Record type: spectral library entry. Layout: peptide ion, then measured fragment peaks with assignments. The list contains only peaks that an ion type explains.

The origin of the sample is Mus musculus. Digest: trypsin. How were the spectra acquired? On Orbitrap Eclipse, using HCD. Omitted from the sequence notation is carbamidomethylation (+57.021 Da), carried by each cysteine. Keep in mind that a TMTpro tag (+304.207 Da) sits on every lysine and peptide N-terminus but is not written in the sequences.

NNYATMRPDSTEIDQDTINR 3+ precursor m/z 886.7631
```text
[136.075, 15] <imm(Y)>
[175.119, 31] <y1>
[272.135, 26] <y2-NH3>
[305.214, 14] <tag ion>
[503.293, 100] <y4>
[533.300, 25] <b2>
[601.288, 12] <y5-NH3>
[684.340, 24] <b9^2>
[696.363, 13] <b3>
[746.379, 67] <y6>
[767.397, 23] <b4>
[842.898, 26] <b12^2>
[868.444, 21] <b5>
[956.955, 18] <b14^2>
[974.485, 20] <y8>
[1078.501, 21] <b16^2>
[1291.606, 35] <y11>
[1503.694, 17] <y13>
```
Probability correct: 99%

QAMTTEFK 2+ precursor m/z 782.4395
```text
[305.215, 57] <tag ion>
[405.278, 34] <a1>
[433.273, 100] <b1>
[451.320, 61] <y1>
[476.316, 17] <a2>
[504.310, 67] <b2>
[598.390, 28] <y2>
[635.350, 34] <b3>
[727.432, 11] <y3>
[736.398, 24] <b4>
[828.478, 15] <y4>
[837.442, 12] <b5>
[929.528, 16] <y5>
[966.488, 24] <b6>
```
Probability correct: 99%